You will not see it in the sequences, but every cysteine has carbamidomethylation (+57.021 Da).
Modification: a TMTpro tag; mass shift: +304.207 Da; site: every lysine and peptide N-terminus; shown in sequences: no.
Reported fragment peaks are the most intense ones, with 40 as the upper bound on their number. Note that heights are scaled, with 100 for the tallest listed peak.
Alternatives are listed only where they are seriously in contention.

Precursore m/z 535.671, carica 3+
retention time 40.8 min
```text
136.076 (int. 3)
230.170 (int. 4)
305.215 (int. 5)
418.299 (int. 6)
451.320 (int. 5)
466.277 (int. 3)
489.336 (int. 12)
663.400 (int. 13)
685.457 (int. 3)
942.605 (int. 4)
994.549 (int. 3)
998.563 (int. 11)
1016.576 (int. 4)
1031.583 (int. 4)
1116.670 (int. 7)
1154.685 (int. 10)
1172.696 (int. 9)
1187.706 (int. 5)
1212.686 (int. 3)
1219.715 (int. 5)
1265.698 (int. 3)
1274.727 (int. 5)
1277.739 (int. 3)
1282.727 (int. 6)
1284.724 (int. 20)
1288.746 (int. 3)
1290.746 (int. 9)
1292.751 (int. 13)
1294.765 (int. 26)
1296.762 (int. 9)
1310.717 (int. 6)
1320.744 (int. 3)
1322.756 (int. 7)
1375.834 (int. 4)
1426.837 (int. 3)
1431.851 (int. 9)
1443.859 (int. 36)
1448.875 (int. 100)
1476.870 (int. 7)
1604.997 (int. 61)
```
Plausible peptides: {"LAPVTRPDK": "moderate, 80%"}
Peak annotations:
* 451.320 = y1
* 663.400 = y3
* 1116.670 = y7
* 1187.706 = y8
* 418.299 = b1
* 489.336 = b2
* 685.457 = b4
* 942.605 = b6
* 1154.685 = b8
* 1604.997 = precursor
* 305.215 = intact tag

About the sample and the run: The sample derives from Rattus norvegicus. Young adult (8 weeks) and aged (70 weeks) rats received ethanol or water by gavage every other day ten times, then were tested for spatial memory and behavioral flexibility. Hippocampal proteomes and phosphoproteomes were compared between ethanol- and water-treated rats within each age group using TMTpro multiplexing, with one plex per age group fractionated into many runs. Sample details: material: hippocampus; time: young adult (8 weeks old at start); tmt mix: ethanol gavage and water gavage rats; fraction: 14. Cleavage enzyme: trypsin. The spectra were recorded on Q Exactive HF.